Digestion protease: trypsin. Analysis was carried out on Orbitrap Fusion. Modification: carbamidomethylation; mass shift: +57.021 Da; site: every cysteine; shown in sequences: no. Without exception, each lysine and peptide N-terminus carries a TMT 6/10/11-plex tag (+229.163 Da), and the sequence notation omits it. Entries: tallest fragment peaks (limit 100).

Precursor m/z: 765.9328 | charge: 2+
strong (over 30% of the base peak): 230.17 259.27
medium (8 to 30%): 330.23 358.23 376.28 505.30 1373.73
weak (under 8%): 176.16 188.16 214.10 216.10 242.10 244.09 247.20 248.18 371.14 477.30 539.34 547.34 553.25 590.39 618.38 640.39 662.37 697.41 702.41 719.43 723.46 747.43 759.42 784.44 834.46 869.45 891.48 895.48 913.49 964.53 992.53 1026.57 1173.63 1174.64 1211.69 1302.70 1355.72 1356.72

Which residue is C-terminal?
Lysine, symbol K.

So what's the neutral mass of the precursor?
Applying (m/z − 1.00728) × 2 yields 1529.851 Da.

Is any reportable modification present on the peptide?
No, none.

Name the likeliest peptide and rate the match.
QFIESGTYK
Assignment confidence: very strong, 99%

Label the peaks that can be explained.
cleaved tag at 230.17; a1 at 330.23; b1 at 358.23; y1 at 376.28; a2 at 477.30; b2 at 505.30; y2 at 539.34; a3 at 590.39; b3 at 618.38; y3 at 640.39; y4 at 697.41; a4 at 719.43; b4 at 747.43; y5 at 784.44; b5 at 834.46; b6 at 891.48; y6-H2O at 895.48; y6 at 913.49; a7 at 964.53; b7 at 992.53; y7 at 1026.57; y8 at 1173.63

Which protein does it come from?
Beta-ketoacyl-[acyl-carrier-protein] synthase III 1 (fabHA, O34746), residues 124 to 132.